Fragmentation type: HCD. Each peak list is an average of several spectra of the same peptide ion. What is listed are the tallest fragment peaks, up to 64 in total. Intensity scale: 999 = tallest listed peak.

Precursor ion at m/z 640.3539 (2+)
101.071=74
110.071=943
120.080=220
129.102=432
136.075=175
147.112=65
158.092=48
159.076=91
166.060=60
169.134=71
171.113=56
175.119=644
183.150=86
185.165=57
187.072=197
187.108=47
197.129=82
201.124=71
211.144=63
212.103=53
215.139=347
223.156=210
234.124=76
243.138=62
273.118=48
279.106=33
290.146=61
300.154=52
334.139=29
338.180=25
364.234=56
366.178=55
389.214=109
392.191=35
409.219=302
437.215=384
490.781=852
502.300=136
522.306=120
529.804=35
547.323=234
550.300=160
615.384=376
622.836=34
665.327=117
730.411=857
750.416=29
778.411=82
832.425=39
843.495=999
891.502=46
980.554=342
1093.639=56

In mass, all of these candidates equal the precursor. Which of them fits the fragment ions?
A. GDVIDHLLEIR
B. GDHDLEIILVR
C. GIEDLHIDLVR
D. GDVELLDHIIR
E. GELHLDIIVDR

Answer: E (GELHLDIIVDR).

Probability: 0.99
Ion assignments: Imm-H = 110.07; y1-NH3 = 158.09; a2 = 159.08; y1 = 175.12; b2 = 187.07; int(EL-CO) = 215.14; int(EL) = 243.14; y2-NH3 = 273.12; y2 = 290.15; b3 = 300.15; int(LHL) = 364.23; int(HLD) = 366.18; y3 = 389.21; a4 = 409.22; b4 = 437.22; y8++ = 490.78; y4 = 502.30; a5 = 522.31; y9++ = 547.32; b5 = 550.30; y5 = 615.38; b6 = 665.33; y6 = 730.41; a7 = 750.42; b7 = 778.41; y7 = 843.50; b8 = 891.50; y8 = 980.55; y9 = 1093.64